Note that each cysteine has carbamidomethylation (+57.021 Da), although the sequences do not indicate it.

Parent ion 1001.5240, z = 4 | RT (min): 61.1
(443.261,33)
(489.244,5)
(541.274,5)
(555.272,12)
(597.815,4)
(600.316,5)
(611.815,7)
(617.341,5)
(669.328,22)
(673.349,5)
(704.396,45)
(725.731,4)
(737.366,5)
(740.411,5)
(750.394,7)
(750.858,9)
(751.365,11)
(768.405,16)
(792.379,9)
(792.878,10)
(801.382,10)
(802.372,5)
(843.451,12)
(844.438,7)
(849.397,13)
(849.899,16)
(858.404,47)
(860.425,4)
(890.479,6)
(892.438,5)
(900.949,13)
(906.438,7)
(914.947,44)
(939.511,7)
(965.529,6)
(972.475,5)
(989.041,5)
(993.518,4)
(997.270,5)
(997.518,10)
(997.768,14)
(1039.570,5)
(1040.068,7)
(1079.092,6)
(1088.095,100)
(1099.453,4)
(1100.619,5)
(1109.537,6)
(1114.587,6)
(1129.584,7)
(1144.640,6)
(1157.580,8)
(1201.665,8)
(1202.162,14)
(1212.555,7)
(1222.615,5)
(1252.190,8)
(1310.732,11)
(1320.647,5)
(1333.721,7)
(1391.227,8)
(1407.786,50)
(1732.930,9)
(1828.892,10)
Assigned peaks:
443.261,y4
489.244,b4
555.272,b9²⁺
600.316,b5-NH3
611.815,b10²⁺
617.341,b5
669.328,b11²⁺
673.349,y6
704.396,y14²⁺
725.731,y21³⁺
750.858,b12²⁺
751.365,b12²⁺ M+1
792.379,b13-H2O²⁺
792.878,b13-NH3²⁺
801.382,b13²⁺
849.397,b14-H2O²⁺
849.899,b14-NH3²⁺
858.404,b14²⁺
906.438,b15-NH3²⁺
914.947,b15²⁺
939.511,y18²⁺
972.475,b8
989.041,y19²⁺
997.270,precursor-NH3⁴⁺
997.518,precursor-NH3⁴⁺ M+1
997.768,precursor-NH3⁴⁺ M+2
1039.570,y20²⁺
1040.068,y20²⁺ M+1
1079.092,y21-H2O²⁺
1088.095,y21²⁺
1109.537,b9
1129.584,y31³⁺
1144.640,y22²⁺
1201.665,y23²⁺
1202.162,y23²⁺ M+1
1222.615,b10
1252.190,y24²⁺
1310.732,y13
1333.721,y25²⁺
1391.227,y26²⁺
1407.786,y14
1828.892,b15
Proposed sequence: LFNNKPEEHLDYTNIPTVVFSHPPIGTVGLTEPQAK (secure, 99%)
Mods: none
Calculated monoisotopic mass: 4002.0527 Da
Bond coverage: 17 of 35
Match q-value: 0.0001
Order not shown by the fragments: L1-N4, P6-E8, V19-H22, P24-L30, T31-E32, P33-K36

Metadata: This one is from Photorhabdus laumondii. Enzyme used for proteolysis: trypsin. Mass spectrometer used: Q Exactive.